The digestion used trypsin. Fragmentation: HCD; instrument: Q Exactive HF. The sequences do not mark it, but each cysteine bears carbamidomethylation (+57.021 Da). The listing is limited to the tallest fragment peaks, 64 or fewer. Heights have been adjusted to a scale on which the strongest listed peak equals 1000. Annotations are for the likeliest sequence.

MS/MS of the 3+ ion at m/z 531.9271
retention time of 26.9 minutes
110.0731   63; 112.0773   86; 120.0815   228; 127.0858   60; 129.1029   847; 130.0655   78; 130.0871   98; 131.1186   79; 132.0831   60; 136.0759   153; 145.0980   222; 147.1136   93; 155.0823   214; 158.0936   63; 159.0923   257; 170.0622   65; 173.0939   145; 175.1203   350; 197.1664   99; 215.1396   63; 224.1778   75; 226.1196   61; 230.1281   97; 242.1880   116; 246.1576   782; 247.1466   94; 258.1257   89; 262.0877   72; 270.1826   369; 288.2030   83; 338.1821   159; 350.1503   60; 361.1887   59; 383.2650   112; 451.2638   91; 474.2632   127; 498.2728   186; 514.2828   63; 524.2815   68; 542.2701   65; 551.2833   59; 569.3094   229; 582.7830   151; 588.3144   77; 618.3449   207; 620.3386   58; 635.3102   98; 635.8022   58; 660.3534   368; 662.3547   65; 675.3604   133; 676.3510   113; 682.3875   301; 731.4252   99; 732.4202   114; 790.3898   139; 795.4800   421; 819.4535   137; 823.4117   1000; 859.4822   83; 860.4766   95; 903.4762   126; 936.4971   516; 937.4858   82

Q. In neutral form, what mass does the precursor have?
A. It is 1592.759 Da, since (m/z − 1.00728) × 3 gives that value.

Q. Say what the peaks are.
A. 175.1203 [y1 +R], 338.1821 [y2 +Y], 451.2638 [y3 +L], 675.3604 [y5 +SH], 790.3898 [y6 +D], 903.4762 [y7 +L], 582.7830 [y9++ +NM[+15.9949]], 173.0939 [b2 +AT], 158.0936 [y1-NH3], 155.0823 [b2-H2O], 226.1196 [b3-H2O], 145.0980 [a2], 110.0731 [immonium H], 136.0759 [immonium Y], 159.0923 [immonium W]

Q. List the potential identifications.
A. ATAWNM[+15.9949]LDSHLYR (99%)

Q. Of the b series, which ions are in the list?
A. b2.